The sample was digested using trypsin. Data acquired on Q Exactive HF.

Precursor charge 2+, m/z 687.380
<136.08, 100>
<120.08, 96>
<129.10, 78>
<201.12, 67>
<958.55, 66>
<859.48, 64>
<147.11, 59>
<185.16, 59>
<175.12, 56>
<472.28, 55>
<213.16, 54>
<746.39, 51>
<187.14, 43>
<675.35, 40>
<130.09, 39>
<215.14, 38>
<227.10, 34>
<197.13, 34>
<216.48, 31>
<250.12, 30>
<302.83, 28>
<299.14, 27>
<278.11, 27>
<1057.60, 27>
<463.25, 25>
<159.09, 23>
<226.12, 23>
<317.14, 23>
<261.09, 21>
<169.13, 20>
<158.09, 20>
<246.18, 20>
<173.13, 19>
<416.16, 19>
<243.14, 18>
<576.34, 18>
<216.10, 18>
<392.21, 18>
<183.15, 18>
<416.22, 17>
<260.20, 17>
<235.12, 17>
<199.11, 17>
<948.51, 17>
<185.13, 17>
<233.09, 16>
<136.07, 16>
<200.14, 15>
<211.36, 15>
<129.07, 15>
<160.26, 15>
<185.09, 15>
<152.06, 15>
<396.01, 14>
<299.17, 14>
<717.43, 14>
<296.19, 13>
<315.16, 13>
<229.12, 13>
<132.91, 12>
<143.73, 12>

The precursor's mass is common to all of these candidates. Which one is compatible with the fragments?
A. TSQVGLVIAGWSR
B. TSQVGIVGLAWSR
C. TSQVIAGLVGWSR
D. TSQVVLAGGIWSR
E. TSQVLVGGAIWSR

Candidate D: TSQVVLAGGIWSR. The number of matched b and y ions is 5 for A, 5 for B, 5 for C, 8 for D and 6 for E.

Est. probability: 99%
Fragment assignments:
  175.12 y1
  675.35 y6
  746.39 y7
  859.48 y8
  958.55 y9
  1057.60 y10
  317.14 b3
  416.22 b4
  158.09 y1-NH3
  299.14 b3-H2O
  299.17 internal LAGG
  315.16 internal SQV
  159.09 imm. W